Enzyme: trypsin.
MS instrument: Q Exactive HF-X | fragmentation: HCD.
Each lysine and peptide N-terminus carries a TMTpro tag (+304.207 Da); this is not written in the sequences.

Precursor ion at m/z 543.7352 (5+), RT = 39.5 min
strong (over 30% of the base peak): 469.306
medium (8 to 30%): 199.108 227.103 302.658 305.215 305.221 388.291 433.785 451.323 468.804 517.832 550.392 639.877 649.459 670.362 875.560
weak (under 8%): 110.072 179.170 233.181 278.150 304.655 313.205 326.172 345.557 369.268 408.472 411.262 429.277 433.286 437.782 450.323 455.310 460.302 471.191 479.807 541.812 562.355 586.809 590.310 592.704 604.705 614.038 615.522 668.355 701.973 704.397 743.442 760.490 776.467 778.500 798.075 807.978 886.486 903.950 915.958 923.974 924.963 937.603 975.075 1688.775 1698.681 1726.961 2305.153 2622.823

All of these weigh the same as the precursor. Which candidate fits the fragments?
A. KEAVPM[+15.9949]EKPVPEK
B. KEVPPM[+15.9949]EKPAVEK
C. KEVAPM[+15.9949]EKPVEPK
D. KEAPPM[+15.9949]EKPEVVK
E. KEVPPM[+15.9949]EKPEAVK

D, peptide KEAPPM[+15.9949]EKPEVVK. b and y ions that find a matching peak: 5 for A, 3 for B, 3 for C, 13 for D and 4 for E.

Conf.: high, 99%
Annotation: [(199.108, "internal PE-CO"), (227.103, "internal PE"), (305.215, "intact tag"), (326.172, "internal PEV"), (369.268, "b1 2+"), (429.277, "y5-H2O 2+"), (433.785, "b2 2+"), (451.323, "y1"), (460.302, "b3-H2O 2+"), (469.306, "b3 2+"), (471.191, "internal PPM[+15.9949]E"), (517.832, "b4 2+"), (550.392, "y2"), (562.355, "internal EK"), (614.038, "b8 3+"), (639.877, "b6 2+"), (649.459, "y3"), (704.397, "b7 2+"), (760.490, "y4-H2O"), (778.500, "y4"), (875.560, "y5"), (937.603, "b3")]